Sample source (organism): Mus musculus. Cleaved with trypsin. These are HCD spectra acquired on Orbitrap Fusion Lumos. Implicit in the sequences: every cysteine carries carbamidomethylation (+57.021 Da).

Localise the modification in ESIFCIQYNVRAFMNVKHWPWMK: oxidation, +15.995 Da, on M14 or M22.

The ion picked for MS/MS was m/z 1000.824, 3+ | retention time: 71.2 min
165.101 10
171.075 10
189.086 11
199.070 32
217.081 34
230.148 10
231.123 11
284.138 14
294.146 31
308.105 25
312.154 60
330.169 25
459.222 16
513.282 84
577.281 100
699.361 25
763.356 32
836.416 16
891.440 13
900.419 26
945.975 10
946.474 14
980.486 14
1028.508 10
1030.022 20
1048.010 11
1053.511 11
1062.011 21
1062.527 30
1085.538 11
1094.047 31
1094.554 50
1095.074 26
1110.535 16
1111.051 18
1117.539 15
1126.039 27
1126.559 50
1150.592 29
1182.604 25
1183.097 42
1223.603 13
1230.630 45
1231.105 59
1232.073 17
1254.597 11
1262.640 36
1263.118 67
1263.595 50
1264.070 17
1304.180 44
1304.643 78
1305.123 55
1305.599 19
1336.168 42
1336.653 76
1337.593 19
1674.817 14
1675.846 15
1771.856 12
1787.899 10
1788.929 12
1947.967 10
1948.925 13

Fits M22, not M14: y(2) at 294.146, y(4) at 577.281 and y(5) at 763.356. So it is M22: ESIFCIQYNVRAFMNVKHWPWM(+15.99)K.

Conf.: secure
Fragment ions: y(4) = 577.28, y(4)-CH4SO = 513.28, b(3)-H2O = 312.15, y(17)-CH4SO++ isotope = 1094.55, y(18)++ isotope = 1183.10, y(20)++ = 1336.17, b(2) = 217.08, b(2)-H2O = 199.07, y(5) = 763.36, y(2) = 294.15, y(17)-CH4SO++ = 1094.05, y(18)-CH4SO++ = 1150.59, y(17)++ = 1126.04, y(6) = 900.42, y(5)-CH4SO = 699.36, b(3) = 330.17, y(18)++ = 1182.60, y(16)++ = 1062.01, y(16)-CH4SO++ = 1030.02, b(18)-NH3++ = 1111.05, y(6)-CH4SO = 836.42, y(8)-NH3 = 1110.54, b(4)-H2O = 459.22, y(17)-NH3++ = 1117.54, y(15)++ = 980.49, b(10) = 1254.60, y(16)-NH3++ = 1053.51, a(2) = 189.09, y(7) = 1028.51, y(2)-CH4SO = 230.15